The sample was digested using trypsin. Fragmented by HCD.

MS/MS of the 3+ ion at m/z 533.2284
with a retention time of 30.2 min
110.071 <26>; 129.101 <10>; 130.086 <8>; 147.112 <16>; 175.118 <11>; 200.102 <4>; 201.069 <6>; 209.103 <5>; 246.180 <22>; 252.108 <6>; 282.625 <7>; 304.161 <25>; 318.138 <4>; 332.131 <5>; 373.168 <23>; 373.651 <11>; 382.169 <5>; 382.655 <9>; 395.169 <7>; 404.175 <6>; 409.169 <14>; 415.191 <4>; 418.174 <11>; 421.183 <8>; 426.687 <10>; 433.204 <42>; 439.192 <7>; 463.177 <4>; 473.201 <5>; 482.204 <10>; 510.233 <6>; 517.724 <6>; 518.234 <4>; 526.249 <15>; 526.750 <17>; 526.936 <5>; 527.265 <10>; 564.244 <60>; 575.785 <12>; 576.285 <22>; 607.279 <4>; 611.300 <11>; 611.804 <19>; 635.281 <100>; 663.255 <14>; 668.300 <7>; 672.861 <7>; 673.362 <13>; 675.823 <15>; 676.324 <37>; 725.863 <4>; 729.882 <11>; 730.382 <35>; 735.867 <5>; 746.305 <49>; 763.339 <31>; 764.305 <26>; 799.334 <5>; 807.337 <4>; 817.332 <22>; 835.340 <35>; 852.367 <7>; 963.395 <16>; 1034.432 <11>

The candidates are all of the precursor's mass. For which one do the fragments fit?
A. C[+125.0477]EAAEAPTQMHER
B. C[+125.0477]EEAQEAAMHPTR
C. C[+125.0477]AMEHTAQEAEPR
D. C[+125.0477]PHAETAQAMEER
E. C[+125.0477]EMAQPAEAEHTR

C[+125.0477]PHAETAQAMEER, candidate D.

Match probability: 99%
Assigned peaks: 175.12 y1, 304.16 y2, 433.20 y3, 564.24 y4, 282.63 y4²⁺, 635.28 y5, 763.34 y6, 382.17 y6²⁺, 463.18 b3, 663.26 b5, 332.13 b5²⁺, 764.31 b6, 382.66 b6²⁺, 835.34 b7, 418.17 b7²⁺, 963.40 b8, 482.20 b8²⁺, 1034.43 b9, 517.72 b9²⁺, 415.19 y3-H2O, 373.17 y6-H2O²⁺, 373.65 b6-H2O²⁺, 817.33 b7-H2O, 409.17 b7-H2O²⁺, 473.20 b8-H2O²⁺, 201.07 a1, 799.33 prec²⁺, 200.10 internal AQ, 209.10 internal HA, 439.19 internal HAET, 607.28 internal PHAETA, 110.07 imm(H)